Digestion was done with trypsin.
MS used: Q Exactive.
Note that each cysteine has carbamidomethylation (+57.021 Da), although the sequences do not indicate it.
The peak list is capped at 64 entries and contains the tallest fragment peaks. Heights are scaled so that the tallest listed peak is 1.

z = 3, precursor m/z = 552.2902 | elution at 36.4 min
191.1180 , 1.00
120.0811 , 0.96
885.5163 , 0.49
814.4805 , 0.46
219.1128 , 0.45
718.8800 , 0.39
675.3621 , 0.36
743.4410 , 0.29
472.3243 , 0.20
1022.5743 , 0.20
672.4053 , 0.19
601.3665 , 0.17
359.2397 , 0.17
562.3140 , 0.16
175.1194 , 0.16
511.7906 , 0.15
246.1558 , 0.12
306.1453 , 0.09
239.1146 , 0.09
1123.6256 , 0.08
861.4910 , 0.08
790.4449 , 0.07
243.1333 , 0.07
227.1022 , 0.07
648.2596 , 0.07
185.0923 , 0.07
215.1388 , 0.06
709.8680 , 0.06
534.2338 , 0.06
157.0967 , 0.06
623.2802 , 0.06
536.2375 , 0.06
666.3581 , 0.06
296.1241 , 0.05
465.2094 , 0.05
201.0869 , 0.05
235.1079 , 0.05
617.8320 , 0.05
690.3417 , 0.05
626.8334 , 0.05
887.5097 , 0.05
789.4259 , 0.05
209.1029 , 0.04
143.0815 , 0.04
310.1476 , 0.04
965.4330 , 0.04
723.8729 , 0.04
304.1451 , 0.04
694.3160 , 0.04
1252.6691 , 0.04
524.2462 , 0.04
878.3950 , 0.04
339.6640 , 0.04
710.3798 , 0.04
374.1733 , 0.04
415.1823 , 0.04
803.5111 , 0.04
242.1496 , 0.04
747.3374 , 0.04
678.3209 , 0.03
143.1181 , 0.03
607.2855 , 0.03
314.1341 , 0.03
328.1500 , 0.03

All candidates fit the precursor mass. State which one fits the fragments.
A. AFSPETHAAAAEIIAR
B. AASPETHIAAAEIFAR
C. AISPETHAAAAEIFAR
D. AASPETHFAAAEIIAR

AFSPETHAAAAEIIAR (A).

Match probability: 99%
Labelled peaks: 120.0811 -> imm. F; 143.0815 -> internal AA; 157.0967 -> internal SP-CO; 175.1194 -> y1; 185.0923 -> internal SP; 191.1180 -> a2; 201.0869 -> internal AE; 209.1029 -> internal HA; 215.1388 -> internal EI-CO; 219.1128 -> b2; 227.1022 -> internal PE; 235.1079 -> internal FS; 239.1146 -> internal TH; 243.1333 -> internal EI; 246.1558 -> y2; 296.1241 -> internal SPE-H2O; 306.1453 -> b3; 314.1341 -> internal SPE; 328.1500 -> internal PET; 359.2397 -> y3; 415.1823 -> internal SPET; 465.2094 -> internal PETH; 472.3243 -> y4; 511.7906 -> y10^2+; 562.3140 -> y11^2+; 601.3665 -> y5; 607.2855 -> internal PETHAA; 617.8320 -> y12-H2O^2+; 626.8334 -> y12^2+; 666.3581 -> y13-H2O^2+; 672.4053 -> y6; 675.3621 -> y13^2+; 709.8680 -> y14-H2O^2+; 718.8800 -> y14^2+; 743.4410 -> y7; 814.4805 -> y8; 885.5163 -> y9; 1022.5743 -> y10; 1123.6256 -> y11; 1252.6691 -> y12